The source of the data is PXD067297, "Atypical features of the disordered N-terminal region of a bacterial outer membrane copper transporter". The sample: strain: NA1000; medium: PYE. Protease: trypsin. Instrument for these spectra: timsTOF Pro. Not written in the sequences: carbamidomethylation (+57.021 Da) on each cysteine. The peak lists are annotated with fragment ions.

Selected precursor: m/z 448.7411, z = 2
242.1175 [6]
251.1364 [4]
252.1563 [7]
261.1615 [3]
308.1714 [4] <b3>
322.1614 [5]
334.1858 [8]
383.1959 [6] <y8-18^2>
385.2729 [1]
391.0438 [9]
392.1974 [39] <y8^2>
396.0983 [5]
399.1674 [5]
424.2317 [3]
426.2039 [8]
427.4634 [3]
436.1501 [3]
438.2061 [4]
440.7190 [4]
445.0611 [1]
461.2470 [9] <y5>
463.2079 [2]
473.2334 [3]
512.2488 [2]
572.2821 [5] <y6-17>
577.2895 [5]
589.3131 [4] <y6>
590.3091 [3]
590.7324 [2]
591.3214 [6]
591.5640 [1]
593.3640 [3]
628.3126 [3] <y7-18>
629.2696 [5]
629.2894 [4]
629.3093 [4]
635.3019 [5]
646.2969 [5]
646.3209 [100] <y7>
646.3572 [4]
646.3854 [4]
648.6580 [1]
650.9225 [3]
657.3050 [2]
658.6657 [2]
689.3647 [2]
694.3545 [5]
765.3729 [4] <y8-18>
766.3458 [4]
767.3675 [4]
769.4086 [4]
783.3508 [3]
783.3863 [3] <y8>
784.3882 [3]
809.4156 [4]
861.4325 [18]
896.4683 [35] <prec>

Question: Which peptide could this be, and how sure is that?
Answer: LHGQGTAGR 90%

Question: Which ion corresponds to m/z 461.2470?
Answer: The signal at m/z 461.2470 corresponds to y5, namely the last 5 residues (GTAGR), charge 1+.

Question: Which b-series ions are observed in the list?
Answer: b3.

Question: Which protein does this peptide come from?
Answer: Holdfast synthesis protein HfsA (hfsA, A0A0H3CCB5), residues 413 to 421.

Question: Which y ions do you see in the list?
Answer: y5, y6, y7 and y8.